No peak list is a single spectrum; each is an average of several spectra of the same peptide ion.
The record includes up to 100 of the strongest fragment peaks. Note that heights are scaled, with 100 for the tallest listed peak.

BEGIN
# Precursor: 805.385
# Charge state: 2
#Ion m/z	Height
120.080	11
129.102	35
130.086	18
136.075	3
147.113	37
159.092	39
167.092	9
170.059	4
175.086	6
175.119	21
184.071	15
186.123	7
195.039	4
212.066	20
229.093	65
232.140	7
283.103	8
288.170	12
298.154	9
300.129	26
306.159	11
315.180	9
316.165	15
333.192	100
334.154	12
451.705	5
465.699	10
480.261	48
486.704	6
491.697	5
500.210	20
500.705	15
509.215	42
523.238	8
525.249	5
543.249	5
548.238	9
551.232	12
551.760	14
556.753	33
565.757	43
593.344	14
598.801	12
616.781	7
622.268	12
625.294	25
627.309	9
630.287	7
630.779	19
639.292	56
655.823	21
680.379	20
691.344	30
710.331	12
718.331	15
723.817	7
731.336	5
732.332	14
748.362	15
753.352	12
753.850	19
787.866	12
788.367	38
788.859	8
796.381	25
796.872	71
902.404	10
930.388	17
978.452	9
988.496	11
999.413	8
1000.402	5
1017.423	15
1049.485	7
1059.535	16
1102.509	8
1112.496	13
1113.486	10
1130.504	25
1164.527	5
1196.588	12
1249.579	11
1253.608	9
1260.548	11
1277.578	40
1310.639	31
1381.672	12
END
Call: NNAGGHANHSLFWKG 99%
Modifications: none
Theoretical neutral mass: 1608.7546 Da
Explained intensity: 31%
Cleavages seen: 7 of 14
Source protein: Superoxide dismutase [Mn] (sodA, P00448)
Protein's organism: Escherichia coli
Order taken from the database: N8-G15
Fragment ions: Imm-F = 120.080, Imm-W = 159.092, y2-18 = 186.123, b2-17 = 212.066, b2 = 229.093, b3-17 = 283.103, b3 = 300.129, a6 = 523.238, b6 = 551.232, y10^2+ = 598.801, b7 = 622.268, y11^2+ = 627.309, y12^2+ = 655.823, y13^2+ = 691.344, y14^2+ = 748.362, precursor-18^2+ = 796.381, precursor-17^2+ = 796.872, y8 = 988.496, y9 = 1059.535, y10 = 1196.588, y11 = 1253.608, y12 = 1310.639, y13 = 1381.672

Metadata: The sample under study is from Escherichia coli. The experiment used HCD for fragmentation.